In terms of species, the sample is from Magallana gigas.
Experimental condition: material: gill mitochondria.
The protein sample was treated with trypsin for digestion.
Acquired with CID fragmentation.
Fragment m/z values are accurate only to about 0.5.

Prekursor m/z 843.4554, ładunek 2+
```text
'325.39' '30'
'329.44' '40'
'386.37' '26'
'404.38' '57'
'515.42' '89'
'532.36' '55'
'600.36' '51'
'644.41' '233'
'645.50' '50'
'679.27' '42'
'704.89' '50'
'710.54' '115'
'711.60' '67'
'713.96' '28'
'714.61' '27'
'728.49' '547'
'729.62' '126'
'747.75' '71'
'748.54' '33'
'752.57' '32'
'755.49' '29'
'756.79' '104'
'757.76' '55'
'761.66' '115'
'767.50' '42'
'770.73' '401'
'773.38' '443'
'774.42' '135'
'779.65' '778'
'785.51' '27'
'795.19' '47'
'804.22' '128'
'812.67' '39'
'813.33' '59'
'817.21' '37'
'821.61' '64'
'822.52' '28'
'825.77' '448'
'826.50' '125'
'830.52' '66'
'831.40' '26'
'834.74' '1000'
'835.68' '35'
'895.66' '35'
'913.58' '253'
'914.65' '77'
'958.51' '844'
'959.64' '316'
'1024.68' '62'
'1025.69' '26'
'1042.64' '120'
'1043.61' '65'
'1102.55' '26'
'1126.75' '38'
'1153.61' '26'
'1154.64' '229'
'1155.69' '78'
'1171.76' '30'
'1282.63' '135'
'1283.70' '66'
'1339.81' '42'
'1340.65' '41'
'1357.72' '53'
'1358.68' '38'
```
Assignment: ATRWEEGKPVQGSLK
Posterior probability: 99%
Other candidates: none close
Molecular formula: C74H120N22O23
Calculated mass: 1684.8897 Da
Precursor mass error: +3.9 ppm
Share of listed intensity explained: 71%
Backbone bonds with an ion: 9 of 14
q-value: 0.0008
Interpreted peaks:
404.38,y4
532.36,y5
728.49,y7
913.58,y9
1042.64,y10
1171.76,y11
1357.72,y12
644.41,b5
773.38,b6
830.52,b7
958.51,b8
1154.64,b10
1282.63,b11
770.73,b14^2+
386.37,y4-H2O
710.54,y7-H2O
895.66,y9-H2O
1024.68,y10-H2O
1153.61,y11-H2O
755.49,b6-H2O
813.33,b7-NH3
761.66,b14-H2O^2+
515.42,b4 or y5-NH3
834.74,p-H2O^2+
645.50,b5 M+1
711.60,y7-H2O M+1
729.62,y7 M+1
774.42,b6 M+1
831.40,b7 M+1
914.65,y9 M+1
959.64,b8 M+1
1043.61,y10 M+1
1155.69,b10 M+1
1283.70,b11 M+1
1358.68,y12 M+1